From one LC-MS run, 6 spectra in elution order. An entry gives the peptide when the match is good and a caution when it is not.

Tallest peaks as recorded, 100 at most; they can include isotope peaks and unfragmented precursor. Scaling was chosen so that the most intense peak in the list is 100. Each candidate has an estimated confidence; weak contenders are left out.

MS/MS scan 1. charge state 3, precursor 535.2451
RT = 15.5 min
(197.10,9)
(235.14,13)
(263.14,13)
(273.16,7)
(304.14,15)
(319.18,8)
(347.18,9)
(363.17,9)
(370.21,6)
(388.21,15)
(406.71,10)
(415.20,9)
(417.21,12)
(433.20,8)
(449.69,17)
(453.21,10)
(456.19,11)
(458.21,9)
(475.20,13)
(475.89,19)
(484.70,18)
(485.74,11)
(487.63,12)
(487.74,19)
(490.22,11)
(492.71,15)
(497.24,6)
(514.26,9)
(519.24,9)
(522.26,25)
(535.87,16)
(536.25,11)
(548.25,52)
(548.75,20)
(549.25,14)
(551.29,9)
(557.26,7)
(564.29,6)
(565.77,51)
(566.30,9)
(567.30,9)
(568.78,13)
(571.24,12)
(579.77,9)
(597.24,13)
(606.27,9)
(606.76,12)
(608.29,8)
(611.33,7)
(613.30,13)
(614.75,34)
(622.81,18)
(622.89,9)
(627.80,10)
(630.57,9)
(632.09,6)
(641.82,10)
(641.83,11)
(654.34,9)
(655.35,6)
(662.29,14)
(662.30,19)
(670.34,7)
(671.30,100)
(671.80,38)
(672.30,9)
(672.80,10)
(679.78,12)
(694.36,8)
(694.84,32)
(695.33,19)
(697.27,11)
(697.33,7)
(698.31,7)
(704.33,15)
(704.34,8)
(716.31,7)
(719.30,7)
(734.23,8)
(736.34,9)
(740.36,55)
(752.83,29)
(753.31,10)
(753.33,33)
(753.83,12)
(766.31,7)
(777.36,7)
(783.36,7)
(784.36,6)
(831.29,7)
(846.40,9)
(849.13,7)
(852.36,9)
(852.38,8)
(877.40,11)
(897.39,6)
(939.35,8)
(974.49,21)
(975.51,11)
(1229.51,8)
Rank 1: VYISS(ph)PHSSPAHNK
Certainty: 0.98
Theoretical neutral mass: 1602.7192 Da
Bond coverage: 7 of 13
Protein's organism: Homo sapiens
Interpreted peaks:
y12²⁺ 671.30
y7 740.36
y11-H3PO4²⁺ 565.77
y12²⁺ 13C 671.80
y11²⁺ 614.75
y13²⁺ 752.83
y10-H3PO4²⁺ 522.26
y9 974.49
y9²⁺ 487.74
y12-H2O²⁺ 662.29
a2 235.14
b2 263.14
y10²⁺ 571.24
y12²⁺ 13C3 672.80
y5 566.30
y12²⁺ 13C2 672.30

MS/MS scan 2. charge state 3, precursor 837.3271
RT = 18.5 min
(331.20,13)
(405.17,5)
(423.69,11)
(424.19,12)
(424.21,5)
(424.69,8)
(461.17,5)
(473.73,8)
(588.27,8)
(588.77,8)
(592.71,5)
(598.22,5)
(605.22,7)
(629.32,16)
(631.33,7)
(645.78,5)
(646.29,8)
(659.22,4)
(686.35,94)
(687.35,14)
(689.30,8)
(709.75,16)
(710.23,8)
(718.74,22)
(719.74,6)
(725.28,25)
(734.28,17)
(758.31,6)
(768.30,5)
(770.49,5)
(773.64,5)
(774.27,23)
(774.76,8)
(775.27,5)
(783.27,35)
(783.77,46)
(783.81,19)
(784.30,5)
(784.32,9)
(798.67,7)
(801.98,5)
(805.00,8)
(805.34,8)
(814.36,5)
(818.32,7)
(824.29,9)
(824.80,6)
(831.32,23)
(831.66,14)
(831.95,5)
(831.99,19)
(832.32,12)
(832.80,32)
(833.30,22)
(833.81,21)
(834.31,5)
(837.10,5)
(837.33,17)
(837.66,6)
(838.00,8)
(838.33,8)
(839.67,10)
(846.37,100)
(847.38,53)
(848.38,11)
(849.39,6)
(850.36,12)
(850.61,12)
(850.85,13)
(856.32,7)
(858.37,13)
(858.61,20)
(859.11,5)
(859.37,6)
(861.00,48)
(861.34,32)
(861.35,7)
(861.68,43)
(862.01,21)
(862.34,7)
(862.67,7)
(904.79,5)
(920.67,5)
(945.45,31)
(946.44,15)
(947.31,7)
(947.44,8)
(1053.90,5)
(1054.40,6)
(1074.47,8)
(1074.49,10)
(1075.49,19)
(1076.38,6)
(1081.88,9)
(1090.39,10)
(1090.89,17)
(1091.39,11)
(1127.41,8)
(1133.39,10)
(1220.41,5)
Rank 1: HT(ph)PNTSDNEGSDTEVC(cam)GPNSPSK
Certainty: 0.40
Other possibilities: HTPNTS(ph)DNEGSDTEVC(cam)GPNSPSK, 0.35; HTPNT(ph)SDNEGSDTEVC(cam)GPNSPSK, 0.20
The doubt is over which residue is modified.
Protein's organism: Homo sapiens
Interpreted peaks (top candidate):
y8 846.37
y7 686.35
y8 13C 847.38
b14²⁺ 13C 783.77
b14²⁺ 783.27
b15²⁺ 832.80
y9 945.45
b14-H2O²⁺ 774.27
p-H2O³⁺ 831.32
b15²⁺ 13C 833.30
b13²⁺ 718.74
b15²⁺ 13C2 833.81
b15-H3PO4²⁺ 783.81
p-H2O³⁺ 13C2 831.99
p³⁺ 837.33
b14-H3PO4²⁺ 734.28
b20²⁺ 13C 1090.89
y6 629.32
b13-H2O²⁺ 709.75
y9 13C 946.44
p-H2O³⁺ 13C 831.66
y7 13C 687.35
y3 331.20
p-H2O³⁺ 13C3 832.32
y8 13C2 848.38
y8²⁺ 423.69
b20²⁺ 13C2 1091.39
b10 1133.39
b20²⁺ 1090.39
y10 1074.49
b15-H3PO4²⁺ 13C 784.32
b15-NH3²⁺ 824.29
b20-NH3²⁺ 1081.88
y11²⁺ 588.27
b14-H2O²⁺ 13C 774.76
y13²⁺ 689.30
b13-NH3²⁺ 710.23
p³⁺ 13C3 838.33
p³⁺ 13C2 838.00
y9 13C2 947.44
b8 947.31
p³⁺ 13C 837.66
y8 13C3 849.39
b15-NH3²⁺ 13C 824.80
b9 1076.38
b11 1220.41
y12²⁺ 645.78
b14-H2O²⁺ 13C2 775.27
b15²⁺ 13C3 834.31
b12-H2O²⁺ 659.22

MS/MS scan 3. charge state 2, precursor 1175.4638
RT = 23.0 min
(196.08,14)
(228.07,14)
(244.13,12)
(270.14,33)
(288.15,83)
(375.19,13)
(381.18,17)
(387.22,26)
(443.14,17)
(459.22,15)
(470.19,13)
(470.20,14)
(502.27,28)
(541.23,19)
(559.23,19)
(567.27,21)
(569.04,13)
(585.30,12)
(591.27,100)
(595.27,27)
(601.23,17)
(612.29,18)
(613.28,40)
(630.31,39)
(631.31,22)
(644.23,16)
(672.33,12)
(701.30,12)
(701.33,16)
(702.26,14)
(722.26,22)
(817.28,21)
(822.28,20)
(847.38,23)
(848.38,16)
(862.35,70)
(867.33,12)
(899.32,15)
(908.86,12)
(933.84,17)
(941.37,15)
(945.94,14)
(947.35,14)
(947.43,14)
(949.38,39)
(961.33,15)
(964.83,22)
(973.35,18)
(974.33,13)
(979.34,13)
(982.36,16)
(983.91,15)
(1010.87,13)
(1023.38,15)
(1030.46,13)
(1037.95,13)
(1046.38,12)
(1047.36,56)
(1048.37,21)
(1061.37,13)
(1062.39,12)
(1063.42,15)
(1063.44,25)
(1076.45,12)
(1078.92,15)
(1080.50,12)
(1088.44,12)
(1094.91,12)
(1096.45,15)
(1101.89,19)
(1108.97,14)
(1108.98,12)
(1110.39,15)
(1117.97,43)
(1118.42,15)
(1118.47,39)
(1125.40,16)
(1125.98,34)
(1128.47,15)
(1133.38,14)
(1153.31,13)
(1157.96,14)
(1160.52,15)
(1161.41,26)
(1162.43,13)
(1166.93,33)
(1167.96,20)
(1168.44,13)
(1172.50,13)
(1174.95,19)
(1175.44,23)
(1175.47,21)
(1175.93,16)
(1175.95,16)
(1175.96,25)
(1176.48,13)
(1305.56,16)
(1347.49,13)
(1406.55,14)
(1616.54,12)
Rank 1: SSLVNESETNQNSSS(ph)DSEAER
Certainty: 0.70
Other possibilities: SSLVNESETNQNSS(ph)SDSEAER, 0.15
The doubt is over which residue is modified.
Protein's organism: Homo sapiens
Interpreted peaks (top candidate):
y5 591.27
b3 288.15
y8-H3PO4 862.35
y9 1047.36
b6-NH3 613.28
b6 630.31
y9-H3PO4 949.38
b3-H2O 270.14
p-NH3²⁺ 1166.93
b4 387.22
y10 1161.41
y10-H3PO4 1063.44
p²⁺ 13C 1175.96
b6 13C 631.31
p²⁺ 1175.47
y9 13C 1048.37
y17-H2O²⁺ 973.35
b6-H2O 612.29
y17²⁺ 982.36
y18-NH3²⁺ 1023.38
b9 947.43
y12²⁺ 702.26
b11-NH3 1172.50
y14-NH3 1616.54
y19²⁺ 1088.44

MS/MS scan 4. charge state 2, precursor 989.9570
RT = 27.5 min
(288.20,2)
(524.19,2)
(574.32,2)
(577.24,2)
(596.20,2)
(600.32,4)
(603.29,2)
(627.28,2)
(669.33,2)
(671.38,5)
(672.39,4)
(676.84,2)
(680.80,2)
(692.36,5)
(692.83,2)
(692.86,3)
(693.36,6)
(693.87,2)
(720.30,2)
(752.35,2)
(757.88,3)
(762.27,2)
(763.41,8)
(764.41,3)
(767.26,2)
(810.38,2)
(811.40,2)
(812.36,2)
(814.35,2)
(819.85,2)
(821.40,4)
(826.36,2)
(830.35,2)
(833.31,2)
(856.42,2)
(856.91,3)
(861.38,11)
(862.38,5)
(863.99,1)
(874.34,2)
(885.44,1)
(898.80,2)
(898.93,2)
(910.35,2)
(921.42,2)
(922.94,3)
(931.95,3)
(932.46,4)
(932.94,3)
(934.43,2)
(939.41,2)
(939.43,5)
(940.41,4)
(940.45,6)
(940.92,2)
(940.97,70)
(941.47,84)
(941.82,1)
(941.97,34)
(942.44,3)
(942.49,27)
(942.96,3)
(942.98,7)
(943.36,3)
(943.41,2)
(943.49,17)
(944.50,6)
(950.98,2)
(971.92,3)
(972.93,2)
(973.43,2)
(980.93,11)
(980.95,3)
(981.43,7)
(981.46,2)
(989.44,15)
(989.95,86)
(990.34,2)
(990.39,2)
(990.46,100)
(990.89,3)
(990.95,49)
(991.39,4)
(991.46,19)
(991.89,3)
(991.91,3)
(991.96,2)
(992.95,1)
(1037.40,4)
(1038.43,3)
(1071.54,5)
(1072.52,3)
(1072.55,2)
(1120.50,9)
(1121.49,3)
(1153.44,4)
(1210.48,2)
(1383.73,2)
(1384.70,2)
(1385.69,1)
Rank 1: LGS(ph)EEPSKEPSSPSAQLR
Certainty: 0.99
Theoretical neutral mass: 1977.9045 Da
Bond coverage: 8 of 17
Protein's organism: Homo sapiens
Interpreted peaks:
p²⁺ 13C 990.46
p²⁺ 989.95
p-H3PO4²⁺ 13C 941.47
p-H3PO4²⁺ 940.97
p²⁺ 13C2 990.95
p-H3PO4²⁺ 13C2 941.97
y9 942.49
p²⁺ 13C3 991.46
y10 1071.54
y13²⁺ 692.36
b9-H3PO4 939.43
y6 671.38
b9 1037.40
y15²⁺ 821.40
y11²⁺ 600.32
y6 13C 672.39
p-H2O²⁺ 980.95
y5 574.32
y13 1383.73
y10 13C 1072.55
b7-H2O 762.27
p-H2O²⁺ 13C 981.46
b5 596.20
y2 288.20

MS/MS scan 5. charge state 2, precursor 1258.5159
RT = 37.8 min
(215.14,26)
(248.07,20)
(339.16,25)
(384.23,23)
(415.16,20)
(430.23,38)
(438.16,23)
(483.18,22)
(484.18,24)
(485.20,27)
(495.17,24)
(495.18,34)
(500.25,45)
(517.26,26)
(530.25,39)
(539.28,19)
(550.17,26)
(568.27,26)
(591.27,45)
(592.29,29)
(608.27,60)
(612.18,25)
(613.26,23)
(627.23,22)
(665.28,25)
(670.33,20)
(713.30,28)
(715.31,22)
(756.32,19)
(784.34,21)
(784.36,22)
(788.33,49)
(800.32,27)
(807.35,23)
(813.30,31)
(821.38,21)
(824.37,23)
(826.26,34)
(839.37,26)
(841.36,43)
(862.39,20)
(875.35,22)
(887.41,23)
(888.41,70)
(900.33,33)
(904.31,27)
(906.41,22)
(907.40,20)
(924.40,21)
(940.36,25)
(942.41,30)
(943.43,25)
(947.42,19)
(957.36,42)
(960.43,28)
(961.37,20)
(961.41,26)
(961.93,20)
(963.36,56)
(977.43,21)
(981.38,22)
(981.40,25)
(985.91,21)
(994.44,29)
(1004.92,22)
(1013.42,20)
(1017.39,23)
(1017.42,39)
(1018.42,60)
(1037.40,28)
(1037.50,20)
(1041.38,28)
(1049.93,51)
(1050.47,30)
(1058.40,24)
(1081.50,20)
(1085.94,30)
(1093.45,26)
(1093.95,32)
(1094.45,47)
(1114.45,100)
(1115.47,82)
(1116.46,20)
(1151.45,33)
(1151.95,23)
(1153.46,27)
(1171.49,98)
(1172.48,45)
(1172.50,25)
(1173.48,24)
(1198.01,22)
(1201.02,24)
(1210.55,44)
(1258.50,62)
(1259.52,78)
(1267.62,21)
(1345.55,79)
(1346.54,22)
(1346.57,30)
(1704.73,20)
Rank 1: TLSQSS(ph)ESGTLSSGPPGHTMEVSC(cam)
Certainty: 0.75
Other possibilities: TLSQSSES(ph)GTLSSGPPGHTMEVSC(cam), 0.15; TLSQS(ph)SESGTLSSGPPGHTMEVSC(cam), 0.05
The doubt is over which residue is modified.
Protein's organism: Homo sapiens
Interpreted peaks (top candidate):
y10 1114.45
b11 1171.49
b13 1345.55
b9 957.36
y9 1017.42
b4 430.23
b8 900.33
y22²⁺ 1151.45
b7 813.30
b10-NH3 1041.38
b10-H3PO4 960.43
b11-H2O 1153.46
b5 517.26
b2 215.14
internal-SGPP 339.16
b11 13C 1172.50
b10 1058.40
y22²⁺ 13C 1151.95
b13 13C 1346.54
y2-H2O 248.07

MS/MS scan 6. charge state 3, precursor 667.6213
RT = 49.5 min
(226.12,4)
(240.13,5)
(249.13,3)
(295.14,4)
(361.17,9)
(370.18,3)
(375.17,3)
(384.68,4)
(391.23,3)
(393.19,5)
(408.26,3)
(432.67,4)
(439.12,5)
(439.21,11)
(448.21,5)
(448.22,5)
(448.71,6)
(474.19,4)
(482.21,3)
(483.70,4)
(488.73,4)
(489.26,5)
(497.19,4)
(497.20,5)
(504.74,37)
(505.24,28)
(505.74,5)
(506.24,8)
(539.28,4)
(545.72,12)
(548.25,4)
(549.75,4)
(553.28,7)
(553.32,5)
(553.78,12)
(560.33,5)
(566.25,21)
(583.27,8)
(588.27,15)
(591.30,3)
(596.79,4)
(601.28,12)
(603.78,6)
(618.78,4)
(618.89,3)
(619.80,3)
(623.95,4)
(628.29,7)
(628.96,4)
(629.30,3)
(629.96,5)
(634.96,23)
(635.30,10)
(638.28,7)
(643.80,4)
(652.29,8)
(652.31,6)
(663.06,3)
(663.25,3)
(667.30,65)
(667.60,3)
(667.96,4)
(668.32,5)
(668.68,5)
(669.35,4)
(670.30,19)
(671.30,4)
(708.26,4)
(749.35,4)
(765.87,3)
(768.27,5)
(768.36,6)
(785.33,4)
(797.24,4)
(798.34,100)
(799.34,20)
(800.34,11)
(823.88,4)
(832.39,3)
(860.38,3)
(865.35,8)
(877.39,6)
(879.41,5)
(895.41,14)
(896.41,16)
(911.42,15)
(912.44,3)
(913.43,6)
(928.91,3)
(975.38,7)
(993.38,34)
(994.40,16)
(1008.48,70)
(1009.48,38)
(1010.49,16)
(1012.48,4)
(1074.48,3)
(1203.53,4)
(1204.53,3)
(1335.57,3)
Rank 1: EKDDLS(ph)PQPLMTDFER
Certainty: 0.99
Theoretical neutral mass: 1999.8598 Da
Bond coverage: 7 of 15
Protein's organism: Homo sapiens
Interpreted peaks:
y6 798.34
y8 1008.48
y8 13C 1009.48
y8²⁺ 504.74
b8 993.38
y8²⁺ 13C 505.24
p-H3PO4³⁺ 634.96
y4 566.25
y6 13C 799.34
b6-H3PO4 670.30
y8 13C2 1010.49
y7 911.42
b8-H3PO4 895.41
b5 601.28
b9²⁺ 545.72
y6 13C2 800.34
p-H3PO4³⁺ 13C 635.30
b5-H2O 583.27
b8-H2O 975.38
b10-H3PO4²⁺ 553.28
b2-H2O 240.13
b6 768.27
b8-H3PO4²⁺ 448.21
b8²⁺ 497.20
b10 1203.53
b11-H3PO4²⁺ 618.78
y3²⁺ 226.12
y4-H2O 548.25
b10 13C 1204.53
y13-H3PO4²⁺ 765.87

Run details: The sample under study is from Homo sapiens. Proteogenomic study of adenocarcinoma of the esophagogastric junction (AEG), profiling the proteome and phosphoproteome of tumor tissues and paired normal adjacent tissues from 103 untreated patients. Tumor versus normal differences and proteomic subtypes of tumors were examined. Enzyme used for proteolysis: trypsin. The mass spectrometer used for acquisition was autoflex.